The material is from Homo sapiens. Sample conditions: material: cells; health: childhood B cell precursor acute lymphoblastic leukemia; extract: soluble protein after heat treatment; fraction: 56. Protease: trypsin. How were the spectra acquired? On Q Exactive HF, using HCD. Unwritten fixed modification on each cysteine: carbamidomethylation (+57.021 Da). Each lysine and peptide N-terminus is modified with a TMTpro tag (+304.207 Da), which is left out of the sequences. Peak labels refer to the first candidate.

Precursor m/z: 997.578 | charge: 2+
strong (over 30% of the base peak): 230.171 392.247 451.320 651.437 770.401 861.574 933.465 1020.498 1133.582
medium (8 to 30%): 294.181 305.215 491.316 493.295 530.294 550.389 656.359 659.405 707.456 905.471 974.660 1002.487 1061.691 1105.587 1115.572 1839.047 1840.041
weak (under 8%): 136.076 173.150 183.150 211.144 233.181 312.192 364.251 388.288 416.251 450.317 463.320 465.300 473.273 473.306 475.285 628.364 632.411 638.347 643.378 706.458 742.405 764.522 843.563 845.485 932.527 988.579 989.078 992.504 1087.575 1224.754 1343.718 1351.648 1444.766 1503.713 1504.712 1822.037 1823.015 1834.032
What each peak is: y1 +K 451.320; y2 +V 550.389; y3 +T 651.437; y4 +I 764.522; y5 +P 861.574; y6 +L 974.660; y7 +S 1061.691; y8 +Y 1224.754; b1 +S 392.247; b2 +T 493.295; b3 +Y 656.359; b4 +N 770.401; b5 +Y 933.465; b6 +S 1020.498; b7 +L 1133.582; b9 +PI 1343.718; b10 +T 1444.766; y5-H2O 843.563; b2-H2O 475.285; b3-H2O 638.347; b6-H2O 1002.487; b7-H2O 1115.572; a1 364.251; a2 465.300; a3 628.364; a4 742.405; a5 905.471; a6 992.504; a7 1105.587; precursor-H2O 2+ 988.579; int LP-CO 183.150; int LP 211.144; int PIT-H2O 294.181; int PIT 312.192; Y immonium 136.076; cleaved tag 305.215; precursor-H2O 2+ iso1 989.078
Candidate peptides:
- STYNYSLPITVK, probability 0.99
Mods: only the fixed ones | Cleavages seen: 11 of 11 | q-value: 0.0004 | Source protein: General transcription factor 3C polypeptide 5 (GTF3C5, Q9Y5Q8) | Taxon: Homo sapiens | Observed mass: 1993.141 Da